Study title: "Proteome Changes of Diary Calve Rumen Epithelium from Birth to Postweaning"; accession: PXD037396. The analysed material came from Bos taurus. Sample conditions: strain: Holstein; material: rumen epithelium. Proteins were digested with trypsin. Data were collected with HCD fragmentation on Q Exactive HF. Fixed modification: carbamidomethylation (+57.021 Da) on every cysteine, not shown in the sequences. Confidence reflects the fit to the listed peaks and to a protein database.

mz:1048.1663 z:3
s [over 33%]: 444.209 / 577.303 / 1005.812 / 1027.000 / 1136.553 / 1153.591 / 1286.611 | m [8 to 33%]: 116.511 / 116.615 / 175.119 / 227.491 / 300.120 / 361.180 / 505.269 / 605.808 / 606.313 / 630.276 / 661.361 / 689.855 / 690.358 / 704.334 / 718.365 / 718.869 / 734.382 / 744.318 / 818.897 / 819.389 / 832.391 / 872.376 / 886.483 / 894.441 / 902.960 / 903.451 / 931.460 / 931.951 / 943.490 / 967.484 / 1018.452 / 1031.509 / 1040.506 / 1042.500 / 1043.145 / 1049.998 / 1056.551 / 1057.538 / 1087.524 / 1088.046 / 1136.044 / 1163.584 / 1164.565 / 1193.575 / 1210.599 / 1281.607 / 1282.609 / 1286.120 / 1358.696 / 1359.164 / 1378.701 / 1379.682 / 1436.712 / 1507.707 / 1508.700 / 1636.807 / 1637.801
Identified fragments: -
Peptide: no peptide assigned